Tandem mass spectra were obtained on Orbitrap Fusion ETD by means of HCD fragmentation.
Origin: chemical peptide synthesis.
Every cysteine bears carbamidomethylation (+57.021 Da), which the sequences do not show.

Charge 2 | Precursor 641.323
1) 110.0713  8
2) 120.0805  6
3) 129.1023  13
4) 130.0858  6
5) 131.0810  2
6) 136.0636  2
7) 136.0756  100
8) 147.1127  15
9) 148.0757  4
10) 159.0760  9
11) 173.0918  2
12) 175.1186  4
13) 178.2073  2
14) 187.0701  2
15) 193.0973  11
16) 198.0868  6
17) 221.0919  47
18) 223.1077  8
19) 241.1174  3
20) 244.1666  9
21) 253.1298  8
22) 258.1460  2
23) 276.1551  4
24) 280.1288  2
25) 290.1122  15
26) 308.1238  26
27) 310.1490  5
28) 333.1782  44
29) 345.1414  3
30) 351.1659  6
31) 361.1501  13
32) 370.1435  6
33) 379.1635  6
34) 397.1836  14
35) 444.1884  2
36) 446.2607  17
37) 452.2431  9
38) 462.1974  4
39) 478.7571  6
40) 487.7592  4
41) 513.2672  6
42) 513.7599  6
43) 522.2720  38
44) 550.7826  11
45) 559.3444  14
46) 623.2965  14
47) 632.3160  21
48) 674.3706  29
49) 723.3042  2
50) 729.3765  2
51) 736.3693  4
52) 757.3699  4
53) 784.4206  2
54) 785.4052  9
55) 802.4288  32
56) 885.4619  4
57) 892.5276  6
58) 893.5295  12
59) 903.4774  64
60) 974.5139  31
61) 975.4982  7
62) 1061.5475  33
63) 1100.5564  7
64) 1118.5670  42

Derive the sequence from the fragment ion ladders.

With a charge of 2+, the precursor at m/z 641.323 amounts to 1280.631 Da as a neutral molecule.

y-ion ladder, read starting at the C-terminus, from H2O plus a proton (19.018):
y1 147.1127: +128.0949 = K
y2 276.1551: +129.0424 = E
y3 333.1782: +57.0231 = G
y4 446.2607: +113.0825 = L/I
y5 559.3444: +113.0837 = L/I
y6 674.3706: +115.0262 = D
y7 802.4288: +128.0582 = Q
y8 903.4774: +101.0486 = T
y9 974.5139: +71.0365 = A
y10 1061.5475: +87.0336 = S
y11 1118.5670: +57.0195 = G
Last y ion to whole peptide (MH+): 163.07 = Y

Series: b; read from: N-terminus; start: a proton (1.007):
b2 221.0919: +220.0846 = possibly G + Y
b3 308.1238: +87.0319 = S
b4 379.1635: +71.0397 = A

Match = YGSATQDLIGEK, mass (calc.) = 1280.625 Da. The masses do not tell L from I, so that choice is not read from the ladders.

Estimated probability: 90%
Assignments: y1 (147.1127); y2 (276.1551); y3 (333.1782); y4 (446.2607); y5 (559.3444); y6 (674.3706); y7 (802.4288); y8 (903.4774); y8^2 (452.2431); y9 (974.5139); y9^2 (487.7592); y10 (1061.5475); y11 (1118.5670); b2 (221.0919); b3 (308.1238); b4 (379.1635); y1-18 (129.1023); y1-17 (130.0858); y2-18 (258.1460); y7-18 (784.4206); y7-17 (785.4052); y8-18 (885.4619); y9-18^2 (478.7571); y10-18^2 (522.2720); y11-18 (1100.5564); y11-18^2 (550.7826); b3-18 (290.1122); b4-18 (361.1501); b5-18 (462.1974); a2 (193.0973); a3 (280.1288); a4 (351.1659); parent-18^2 (632.3160); internal-SA-28 (131.0810); internal-SA (159.0760); internal-AT (173.0918); internal-GE (187.0701); internal-TQD (345.1414); Y immonium (136.0756)